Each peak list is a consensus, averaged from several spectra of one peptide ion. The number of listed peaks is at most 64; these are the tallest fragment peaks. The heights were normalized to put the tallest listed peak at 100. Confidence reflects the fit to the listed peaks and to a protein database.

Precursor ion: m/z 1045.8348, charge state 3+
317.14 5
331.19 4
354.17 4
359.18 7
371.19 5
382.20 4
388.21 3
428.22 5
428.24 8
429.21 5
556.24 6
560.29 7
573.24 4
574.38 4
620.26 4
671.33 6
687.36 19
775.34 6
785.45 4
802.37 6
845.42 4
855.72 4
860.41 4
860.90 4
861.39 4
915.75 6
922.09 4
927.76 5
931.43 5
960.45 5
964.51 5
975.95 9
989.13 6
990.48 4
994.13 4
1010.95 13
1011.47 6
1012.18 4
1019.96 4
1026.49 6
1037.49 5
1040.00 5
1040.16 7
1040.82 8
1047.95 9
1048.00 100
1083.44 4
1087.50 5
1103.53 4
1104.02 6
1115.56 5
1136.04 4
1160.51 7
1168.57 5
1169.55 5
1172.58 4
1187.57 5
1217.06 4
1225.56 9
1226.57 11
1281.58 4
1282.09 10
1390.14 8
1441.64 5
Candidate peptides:
1. GVTTSQLDELAAETAAAM[Oxidation]TASHPDYASLAAR (prob. 0.90)
Theoretical neutral mass: 3134.4826 Da
Order taken from the database: G1-T4, S5-Q6, L10-A11, A12-T14, A15-A20, S21-R31
Interpreted peaks: [(1187.57, "y11"), (860.41, "y17++"), (1010.95, "y20++"), (1281.58, "y25++"), (359.18, "b4"), (687.36, "b7"), (802.37, "b8"), (931.43, "b9"), (1115.56, "b11"), (671.33, "y13-H2O++"), (1037.49, "y21-H2O++"), (428.22, "b5-H2O"), (1026.49, "b10-H2O"), (1168.57, "b12-H2O"), (1169.55, "b12-NH3"), (331.19, "a4"), (1040.16, "precursor-NH3+++"), (317.14, "TSQ internal"), (860.90, "y17++ iso1"), (1011.47, "y20++ iso1"), (1282.09, "y25++ iso1")]

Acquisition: The specimen is from Zea mays. The experiment used CID for fragmentation.